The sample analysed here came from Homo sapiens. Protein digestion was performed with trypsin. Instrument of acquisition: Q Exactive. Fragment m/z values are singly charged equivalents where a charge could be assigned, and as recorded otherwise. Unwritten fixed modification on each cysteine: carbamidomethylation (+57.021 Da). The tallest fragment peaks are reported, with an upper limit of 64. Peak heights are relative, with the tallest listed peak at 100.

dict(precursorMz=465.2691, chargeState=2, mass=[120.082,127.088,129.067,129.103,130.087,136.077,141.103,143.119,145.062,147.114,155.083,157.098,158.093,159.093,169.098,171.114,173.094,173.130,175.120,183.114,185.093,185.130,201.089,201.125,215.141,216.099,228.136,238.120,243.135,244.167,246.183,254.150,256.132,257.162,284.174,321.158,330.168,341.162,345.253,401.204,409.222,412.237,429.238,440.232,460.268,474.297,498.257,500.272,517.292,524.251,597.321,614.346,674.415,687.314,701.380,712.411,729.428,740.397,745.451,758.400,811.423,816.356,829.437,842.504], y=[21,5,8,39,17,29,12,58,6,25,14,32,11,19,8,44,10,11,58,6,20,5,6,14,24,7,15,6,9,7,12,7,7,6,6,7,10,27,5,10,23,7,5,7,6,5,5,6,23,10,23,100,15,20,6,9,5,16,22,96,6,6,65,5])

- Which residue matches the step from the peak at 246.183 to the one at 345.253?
  Observed difference: 99.070. Matching residue: valine (V). Residue mass: 99.068.

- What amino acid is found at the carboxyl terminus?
  Lysine, K.

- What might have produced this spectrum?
  SPASIEVVK (confidence 0.99)

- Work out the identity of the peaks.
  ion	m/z
y1-H2O+	129.103
y1-NH3+	130.087
y1+	147.114
a2+	157.098
b2+	185.093
a3+	228.136
b3-H2O+	238.120
y2+	246.183
b3+	256.132
y3+	345.253
y4+	474.297
y6+	674.415
y7+	745.451
y8+	842.504

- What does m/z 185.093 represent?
  m/z 185.093: b2+, the first 2 residues (SP), charge 1+.

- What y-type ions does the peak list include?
  y1, y2, y3, y4, y6, y7 and y8.

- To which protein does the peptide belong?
  Guanine nucleotide-binding protein-like 3 (GNL3, Q9BVP2), residues 324 to 332.

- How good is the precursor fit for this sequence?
  The deviation from the calculated m/z of 465.2687 is +0.8 ppm.